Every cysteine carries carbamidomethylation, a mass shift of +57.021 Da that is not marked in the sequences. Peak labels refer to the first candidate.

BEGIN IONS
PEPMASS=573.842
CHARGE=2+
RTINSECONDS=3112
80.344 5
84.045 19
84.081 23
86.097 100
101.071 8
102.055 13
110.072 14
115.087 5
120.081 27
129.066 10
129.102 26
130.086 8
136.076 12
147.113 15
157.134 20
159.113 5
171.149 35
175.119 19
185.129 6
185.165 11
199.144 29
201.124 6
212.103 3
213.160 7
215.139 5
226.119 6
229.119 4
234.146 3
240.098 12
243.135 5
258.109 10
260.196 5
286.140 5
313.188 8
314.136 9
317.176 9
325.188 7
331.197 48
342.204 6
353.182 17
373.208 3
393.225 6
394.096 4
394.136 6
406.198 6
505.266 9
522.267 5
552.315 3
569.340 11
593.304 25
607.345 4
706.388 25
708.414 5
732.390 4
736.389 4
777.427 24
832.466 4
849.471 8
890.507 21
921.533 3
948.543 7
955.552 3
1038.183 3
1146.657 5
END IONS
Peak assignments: 147.113 y1, 234.146 y2, 331.197 y3, 607.345 y5, 736.389 y6, 849.471 y7, 948.543 y8, 199.144 b2, 129.102 y1-H2O, 130.086 y1-NH3, 313.188 y3-H2O, 171.149 a2, 342.204 internal-VLE, 406.198 internal-LEY, 505.266 internal-VLEY, 84.045 E-H2O immonium, 84.081 K-NH3 immonium, 86.097 L/I immonium, 102.055 E immonium, 136.076 Y immonium
Peptide call: VVVLEYIPSK
How sure: secure
Mods: none; Formula: C55H91N11O15; Bonds covered: 7 of 9; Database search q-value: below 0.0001; Neutral mass: 1145.669 Da; Stretches of unproven order: Y6-I7
Likely interfering peptide: EQLAIAEFAR (2+), giving 175.119 y1, 258.109 b2, 393.225 y3, 522.267 y4, 593.304 y5, 706.388 y6, 777.427 y7, 890.507 y8

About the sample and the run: Sample from Schistosoma mansoni. Experimental condition: material: esophageal fragment; time: adult, 45 days after mouse infection. The peptides result from digestion with trypsin.